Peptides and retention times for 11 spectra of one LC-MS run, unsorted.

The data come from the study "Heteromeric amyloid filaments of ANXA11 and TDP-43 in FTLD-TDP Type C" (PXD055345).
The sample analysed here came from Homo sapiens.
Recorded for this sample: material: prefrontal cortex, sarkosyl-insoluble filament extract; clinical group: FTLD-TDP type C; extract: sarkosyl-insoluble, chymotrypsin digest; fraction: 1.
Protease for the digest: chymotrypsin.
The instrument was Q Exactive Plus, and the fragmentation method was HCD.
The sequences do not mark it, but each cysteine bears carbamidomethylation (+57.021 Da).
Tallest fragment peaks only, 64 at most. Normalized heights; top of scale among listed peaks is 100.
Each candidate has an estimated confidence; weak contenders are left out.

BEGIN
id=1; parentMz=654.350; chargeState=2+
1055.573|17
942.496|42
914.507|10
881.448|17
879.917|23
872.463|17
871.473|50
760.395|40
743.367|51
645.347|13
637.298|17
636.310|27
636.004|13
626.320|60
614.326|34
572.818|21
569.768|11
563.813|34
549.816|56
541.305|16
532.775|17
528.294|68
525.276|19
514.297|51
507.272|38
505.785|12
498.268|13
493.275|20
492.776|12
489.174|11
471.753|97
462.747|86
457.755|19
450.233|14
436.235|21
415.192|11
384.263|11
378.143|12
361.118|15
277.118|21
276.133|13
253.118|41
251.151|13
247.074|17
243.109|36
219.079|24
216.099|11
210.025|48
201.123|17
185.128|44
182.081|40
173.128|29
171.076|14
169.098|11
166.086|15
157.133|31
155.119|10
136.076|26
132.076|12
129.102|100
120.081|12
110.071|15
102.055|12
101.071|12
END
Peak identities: 182.081: y1 +Y, 253.118: y2 +A, 216.099: b2 +SQ, 614.326: b5 +RLE, 743.367: b6 +E, 436.235: b7^2 +K, 942.496: b8 +A, 471.753: b8^2, 1055.573: b9 +L, 528.294: b9^2, 563.813: b10^2 +A, 462.747: b8-H2O^2, 914.507: a8, 645.347: parent-H2O^2, 384.263: internal KALA, 101.071: imm. Q, 102.055: imm. E, 136.076: imm. Y
Peptide: SQRLEEKALAY [high]
RT (min): 40.3

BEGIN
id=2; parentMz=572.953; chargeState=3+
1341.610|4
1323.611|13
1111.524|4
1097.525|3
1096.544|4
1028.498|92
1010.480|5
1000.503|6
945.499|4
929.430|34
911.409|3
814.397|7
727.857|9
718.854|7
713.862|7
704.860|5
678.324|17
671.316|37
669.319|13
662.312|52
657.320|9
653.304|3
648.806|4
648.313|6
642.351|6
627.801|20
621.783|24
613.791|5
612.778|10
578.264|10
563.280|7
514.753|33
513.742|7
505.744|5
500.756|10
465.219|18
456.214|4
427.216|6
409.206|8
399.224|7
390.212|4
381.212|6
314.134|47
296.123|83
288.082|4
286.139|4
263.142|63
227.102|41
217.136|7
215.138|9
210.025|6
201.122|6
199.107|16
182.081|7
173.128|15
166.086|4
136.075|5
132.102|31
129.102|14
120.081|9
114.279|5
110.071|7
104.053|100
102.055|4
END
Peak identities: 132.102: y1 +L, 263.142: y2 +M, 642.351: b5, 814.397: b7 +GD, 929.430: b8 +D, 465.219: b8^2, 1028.498: b9 +V, 514.753: b9^2, 563.280: b10^2 +P, 627.801: b11^2 +E, 671.316: b12^2 +S, 727.857: b13^2 +I, 456.214: b8-H2O^2, 1010.480: b9-H2O, 505.744: b9-H2O^2, 1323.611: b12-H2O, 662.312: b12-H2O^2, 718.854: b13-H2O^2, 1000.503: a9, 173.128: internal SI-CO, 199.107: internal PE-CO, 201.122: internal SI, 227.102: internal PE, 286.139: internal VEG, 288.082: internal GDD, 296.123: internal PES-H2O, 314.134: internal PES, 427.216: internal PESI, 102.055: imm. E, 104.053: imm. M
Peptide: RKEVEGDDVPESIML [high]
RT (min): 76.6

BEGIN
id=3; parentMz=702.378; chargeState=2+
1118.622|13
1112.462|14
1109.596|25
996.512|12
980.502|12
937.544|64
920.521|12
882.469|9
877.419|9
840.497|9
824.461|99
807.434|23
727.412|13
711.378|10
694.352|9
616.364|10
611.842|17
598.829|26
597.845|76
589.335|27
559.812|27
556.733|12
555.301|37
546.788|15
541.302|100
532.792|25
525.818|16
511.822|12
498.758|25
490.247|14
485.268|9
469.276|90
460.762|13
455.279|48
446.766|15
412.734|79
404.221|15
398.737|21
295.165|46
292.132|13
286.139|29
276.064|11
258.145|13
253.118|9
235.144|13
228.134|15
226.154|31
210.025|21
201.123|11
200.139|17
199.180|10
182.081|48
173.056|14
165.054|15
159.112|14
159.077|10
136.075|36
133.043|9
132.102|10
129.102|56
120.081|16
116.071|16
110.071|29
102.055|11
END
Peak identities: 182.081: y1 +Y, 295.165: y2 +I, 1118.622: y9, 559.812: y9^2, 173.056: b2 +GD, 286.139: b3 +L, 882.469: b8, 996.512: b9 +N, 498.758: b9^2, 1109.596: b10 +I, 555.301: b10^2, 611.842: b11^2 +I, 490.247: b9-NH3^2, 546.788: b10-NH3^2, 258.145: a3, 485.268: internal KENI, 711.378: internal PKNKEN, 102.055: imm. E, 136.075: imm. Y
Peptide: GDLPKNKENIIY [high]
RT (min): 45.7

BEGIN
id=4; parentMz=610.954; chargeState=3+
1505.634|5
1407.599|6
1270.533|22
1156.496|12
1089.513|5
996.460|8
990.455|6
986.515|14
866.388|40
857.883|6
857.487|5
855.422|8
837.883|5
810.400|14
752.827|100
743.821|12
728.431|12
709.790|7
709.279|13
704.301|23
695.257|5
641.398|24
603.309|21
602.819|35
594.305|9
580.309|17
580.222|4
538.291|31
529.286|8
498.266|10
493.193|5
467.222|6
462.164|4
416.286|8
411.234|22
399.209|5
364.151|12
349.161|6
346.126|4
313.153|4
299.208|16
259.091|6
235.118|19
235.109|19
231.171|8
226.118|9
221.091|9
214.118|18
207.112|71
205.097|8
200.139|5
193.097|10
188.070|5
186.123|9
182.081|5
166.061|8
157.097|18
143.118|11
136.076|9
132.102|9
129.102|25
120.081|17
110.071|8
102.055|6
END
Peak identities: 182.081: y1 +Y, 467.222: y3 +RE, 580.309: y4 +L, 810.400: y6 +TE, 996.460: y8 +GE, 1156.496: y9 +C, 1270.533: y10 +N, 1407.599: y11 +H, 704.301: y11^2, 752.827: y12^2 +P, 837.883: y14^2 +GI, 866.388: y15^2 +G, 157.097: b2 +VG, 214.118: b3 +G, 743.821: y12-H2O^2, 857.883: y15-NH3^2, 129.102: a2, 186.123: a3, 235.118: internal PH, 349.161: internal PHN, 695.257: internal PHNCGE, 102.055: imm. E, 110.071: imm. H, 136.076: imm. Y
Peptide: VGGIPHNCGETELREY [high]
RT (min): 50.8

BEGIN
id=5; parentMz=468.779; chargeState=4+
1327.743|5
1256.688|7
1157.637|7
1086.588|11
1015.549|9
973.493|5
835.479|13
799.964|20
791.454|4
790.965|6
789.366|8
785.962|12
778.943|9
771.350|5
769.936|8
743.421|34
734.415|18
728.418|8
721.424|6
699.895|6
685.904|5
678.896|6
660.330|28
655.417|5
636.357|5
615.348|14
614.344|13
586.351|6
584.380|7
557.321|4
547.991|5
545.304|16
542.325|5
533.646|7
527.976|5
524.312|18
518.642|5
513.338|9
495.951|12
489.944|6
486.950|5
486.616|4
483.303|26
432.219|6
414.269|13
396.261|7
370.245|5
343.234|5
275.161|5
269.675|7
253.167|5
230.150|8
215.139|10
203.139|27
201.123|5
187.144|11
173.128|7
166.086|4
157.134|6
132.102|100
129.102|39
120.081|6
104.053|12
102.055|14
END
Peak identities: 132.102: y1 +L, 203.139: y2 +A, 486.950: y15^3, 215.139: b2 +IT, 343.234: b3 +K, 414.269: b4 +A, 513.338: b5 +V, 584.380: b6 +A, 655.417: b7 +A, 743.421: b15^2, 495.951: b15^3, 799.964: b16^2 +L, 533.646: b16^3, 835.479: b17^2 +A, 557.321: b17^3, 636.357: y13-NH3^2, 396.261: b4-H2O, 734.415: b15-H2O^2, 790.965: b16-H2O^2, 791.454: b16-NH3^2, 187.144: a2, 173.128: internal SL-CO, 201.123: internal SL, 230.150: internal TK, 370.245: internal KAVA, 102.055: imm. E
Peptide: ITKAVAASKERSGVSLAAL [high]
RT (min): 53.5

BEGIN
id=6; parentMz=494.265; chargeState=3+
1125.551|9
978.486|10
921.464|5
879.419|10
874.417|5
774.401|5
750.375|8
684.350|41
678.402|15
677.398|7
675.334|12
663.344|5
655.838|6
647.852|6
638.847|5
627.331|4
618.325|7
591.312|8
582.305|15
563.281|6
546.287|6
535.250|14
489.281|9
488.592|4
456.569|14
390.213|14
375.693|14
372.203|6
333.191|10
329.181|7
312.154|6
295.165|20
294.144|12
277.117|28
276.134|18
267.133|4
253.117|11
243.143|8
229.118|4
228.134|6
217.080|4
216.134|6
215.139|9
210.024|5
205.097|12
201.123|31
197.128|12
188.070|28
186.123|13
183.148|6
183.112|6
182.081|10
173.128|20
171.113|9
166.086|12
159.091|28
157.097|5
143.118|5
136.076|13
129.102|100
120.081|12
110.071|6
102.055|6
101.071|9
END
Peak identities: 205.097: y1 +W, 333.191: y2 +K, 535.250: y4 +SD, 663.344: y5 +K, 750.375: y6 +S, 375.693: y6^2, 879.419: y7 +E, 978.486: y8 +V, 1125.551: y9 +F, 563.281: y9^2, 627.331: y10^2 +K, 655.838: y11^2 +G, 684.350: y12^2 +G, 456.569: y12^3, 171.113: b2 +IG, 228.134: b3 +G, 638.847: b12^2, 618.325: y10-H2O^2, 243.143: b5-H2O^2, 143.118: a2, 488.592: parent-NH3^3, 390.213: internal GGKF, 102.055: imm. E, 120.081: imm. F, 159.091: imm. W
Peptide: IGGKFVESKSDKW [high]
RT (min): 40.4

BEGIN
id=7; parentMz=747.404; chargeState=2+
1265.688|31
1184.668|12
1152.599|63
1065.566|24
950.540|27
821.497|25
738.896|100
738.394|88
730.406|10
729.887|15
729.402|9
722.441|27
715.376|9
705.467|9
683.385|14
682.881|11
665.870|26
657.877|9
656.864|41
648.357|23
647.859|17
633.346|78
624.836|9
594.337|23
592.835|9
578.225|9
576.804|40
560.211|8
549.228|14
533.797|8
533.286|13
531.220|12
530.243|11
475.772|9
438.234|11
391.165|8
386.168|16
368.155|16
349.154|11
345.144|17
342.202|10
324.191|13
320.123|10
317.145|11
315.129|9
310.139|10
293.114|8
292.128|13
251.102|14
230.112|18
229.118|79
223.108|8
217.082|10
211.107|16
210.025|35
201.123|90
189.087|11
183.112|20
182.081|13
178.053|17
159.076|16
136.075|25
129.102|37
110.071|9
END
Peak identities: 182.081: y1 +Y, 310.139: y2 +Q, 438.234: y3 +K, 594.337: y4 +R, 821.497: y6 +VK, 950.540: y7 +E, 475.772: y7^2, 1065.566: y8 +D, 533.286: y8^2, 1152.599: y9 +S, 576.804: y9^2, 1265.688: y10 +L, 633.346: y10^2, 682.881: y11^2 +V, 229.118: b2 +EV, 342.202: b3 +L, 1184.668: b10, 592.835: b10^2, 656.864: b11^2 +Q, 292.128: y2-H2O, 293.114: y2-NH3, 624.836: y10-NH3^2, 211.107: b2-H2O, 324.191: b3-H2O, 647.859: b11-H2O^2, 648.357: b11-NH3^2, 201.123: a2, 738.394: parent-H2O^2, 136.075: imm. Y, 683.385: y11^2 13C, 738.896: parent-H2O^2 13C
Peptide: EVLSDEVKRKQY [high]
RT (min): 29.8

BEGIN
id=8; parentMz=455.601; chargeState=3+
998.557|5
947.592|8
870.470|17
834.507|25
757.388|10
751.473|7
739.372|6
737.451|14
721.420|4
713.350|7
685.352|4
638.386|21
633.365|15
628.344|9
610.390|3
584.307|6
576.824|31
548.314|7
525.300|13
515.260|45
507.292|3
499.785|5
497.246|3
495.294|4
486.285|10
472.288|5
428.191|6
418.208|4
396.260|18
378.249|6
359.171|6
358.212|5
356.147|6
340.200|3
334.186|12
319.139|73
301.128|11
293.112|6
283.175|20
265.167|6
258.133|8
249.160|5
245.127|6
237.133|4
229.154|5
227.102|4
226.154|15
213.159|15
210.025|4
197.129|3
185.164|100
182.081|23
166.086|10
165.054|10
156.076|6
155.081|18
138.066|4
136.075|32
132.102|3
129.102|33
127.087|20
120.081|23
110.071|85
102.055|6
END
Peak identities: 182.081: y1 +Y, 319.139: y2 +H, 418.208: y3 +V, 515.260: y4 +P, 258.133: y4^2, 628.344: y5 +I, 757.388: y6 +E, 870.470: y7 +I, 998.557: y8 +K, 499.785: y8^2, 548.314: y9^2 +P, 576.824: y10^2 +G, 633.365: y11^2 +I, 213.159: b2 +VI, 737.451: b7, 947.592: b9 +IP, 301.128: y2-H2O, 497.246: y4-H2O, 739.372: y6-H2O, 185.164: a2, 127.087: internal GP-CO, 155.081: internal GP, 197.129: internal PV, 226.154: internal PK, 237.133: internal VH, 283.175: internal GPK, 334.186: internal PVH, 396.260: internal IGPK, 102.055: imm. E, 110.071: imm. H, 136.075: imm. Y
Peptide: VIGPKIEIPVHY [high]
RT (min): 86.9

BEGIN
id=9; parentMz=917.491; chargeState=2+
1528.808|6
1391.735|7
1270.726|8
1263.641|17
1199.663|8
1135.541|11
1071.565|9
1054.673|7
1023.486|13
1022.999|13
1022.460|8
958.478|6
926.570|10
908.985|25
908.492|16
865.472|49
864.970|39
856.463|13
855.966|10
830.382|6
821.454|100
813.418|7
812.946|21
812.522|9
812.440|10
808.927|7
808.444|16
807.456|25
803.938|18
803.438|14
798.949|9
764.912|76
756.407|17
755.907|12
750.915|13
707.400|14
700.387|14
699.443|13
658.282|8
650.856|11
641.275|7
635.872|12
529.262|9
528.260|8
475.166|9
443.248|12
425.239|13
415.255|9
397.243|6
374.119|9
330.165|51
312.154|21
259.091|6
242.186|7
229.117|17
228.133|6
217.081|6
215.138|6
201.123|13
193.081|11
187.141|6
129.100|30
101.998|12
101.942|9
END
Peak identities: 193.081: y2 +SS, 1022.460: y9, 1135.541: y10 +L, 1263.641: y11 +K, 1391.735: y12 +K, 803.438: y14^2 +TL, 229.117: b2 +LD, 330.165: b3 +T, 443.248: b4 +L, 699.443: b6 +KK, 812.522: b7 +L, 926.570: b8 +N, 1054.673: b9 +K, 1270.726: b11 +TD, 635.872: b11^2, 700.387: b12^2 +E, 1528.808: b13 +E, 764.912: b13^2, 821.454: b14^2 +I, 864.970: b15^2 +S, 312.154: b3-H2O, 425.239: b4-H2O, 755.907: b13-H2O^2, 756.407: b13-NH3^2, 812.440: b14-H2O^2, 812.946: b14-NH3^2, 855.966: b15-H2O^2, 856.463: b15-NH3^2, 201.123: a2, 415.255: a4, 908.492: parent-H2O^2, 908.985: parent-NH3^2, 215.138: internal TL, 217.081: internal DT, 228.133: internal LN, 242.186: internal LK, 259.091: internal EE, 374.119: internal DEE, 475.166: internal TDEE, 803.938: y14^2 13C, 865.472: b15^2 13C
Peptide: LDTLKKLNKTDEEISS [high]
RT (min): 41.9

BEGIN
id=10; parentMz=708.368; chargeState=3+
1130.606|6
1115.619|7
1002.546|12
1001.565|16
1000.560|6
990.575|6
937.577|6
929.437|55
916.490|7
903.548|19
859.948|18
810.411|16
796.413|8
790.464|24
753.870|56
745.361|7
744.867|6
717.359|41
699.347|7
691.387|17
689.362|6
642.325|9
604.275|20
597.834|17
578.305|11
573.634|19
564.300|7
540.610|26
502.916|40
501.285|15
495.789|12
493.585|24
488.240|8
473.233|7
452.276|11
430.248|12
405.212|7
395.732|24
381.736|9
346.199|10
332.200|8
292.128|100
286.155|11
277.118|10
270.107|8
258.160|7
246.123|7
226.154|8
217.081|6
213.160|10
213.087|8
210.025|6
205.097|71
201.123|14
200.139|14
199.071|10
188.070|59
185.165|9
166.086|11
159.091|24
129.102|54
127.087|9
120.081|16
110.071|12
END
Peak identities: 205.097: y1 +W, 292.128: y2 +S, 405.212: y3 +I, 597.834: y10^2, 217.081: b2 +DT, 473.233: b5 +AKG, 604.275: b6 +M, 717.359: b7 +L, 929.437: b9 +PD, 753.870: b14^2, 810.411: b15^2 +I, 859.948: b16^2 +V, 916.490: b17^2 +I, 199.071: b2-H2O, 270.107: b3-H2O, 699.347: b7-H2O, 744.867: b14-H2O^2, 745.361: b14-NH3^2, 689.362: a7, 185.165: internal IV-CO, 200.139: internal AK, 201.123: internal IS, 213.087: internal PD, 213.160: internal IV, 226.154: internal PK, 430.248: internal KGML, 578.305: internal PKNTH, 691.387: internal PKNTHI, 110.071: imm. H, 159.091: imm. W
Peptide: DTAKGMLPDPKNTHIVISW [high]
RT (min): 91.9

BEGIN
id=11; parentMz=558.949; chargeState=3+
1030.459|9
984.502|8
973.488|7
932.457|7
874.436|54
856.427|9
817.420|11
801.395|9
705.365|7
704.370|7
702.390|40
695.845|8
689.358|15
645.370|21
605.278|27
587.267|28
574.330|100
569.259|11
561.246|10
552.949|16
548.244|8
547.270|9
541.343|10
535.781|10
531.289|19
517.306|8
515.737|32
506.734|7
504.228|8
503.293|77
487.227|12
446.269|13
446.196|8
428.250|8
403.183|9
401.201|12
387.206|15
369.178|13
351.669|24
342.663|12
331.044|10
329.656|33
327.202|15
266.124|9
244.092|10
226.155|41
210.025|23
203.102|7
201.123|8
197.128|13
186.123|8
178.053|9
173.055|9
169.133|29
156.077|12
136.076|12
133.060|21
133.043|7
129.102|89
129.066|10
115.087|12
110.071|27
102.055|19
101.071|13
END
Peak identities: 446.269: y4, 503.293: y5 +G, 574.330: y6 +A, 645.370: y7 +A, 702.390: y8 +G, 817.420: y9 +D, 874.436: y10 +G, 535.781: y12^2 +PV, 705.365: y15^2 +HTT, 129.066: b2 +GA, 266.124: b3 +H, 403.183: b4 +H, 504.228: b5 +T, 605.278: b6 +T, 351.669: b7^2 +P, 801.395: b8 +V, 401.201: b8^2, 487.227: b10^2 +GD, 1030.459: b11 +G, 515.737: b11^2, 856.427: y10-H2O, 587.267: b6-H2O, 342.663: b7-H2O^2, 506.734: b11-H2O^2, 101.071: a2, 552.949: parent-H2O^3, 169.133: internal PV-CO, 173.055: internal GD, 197.128: internal PV, 203.102: internal TT, 244.092: internal DGA, 369.178: internal PVGD, 110.071: imm. H
Peptide: GAHHTTPVGDGAAGTRGL [high]
RT (min): 25.1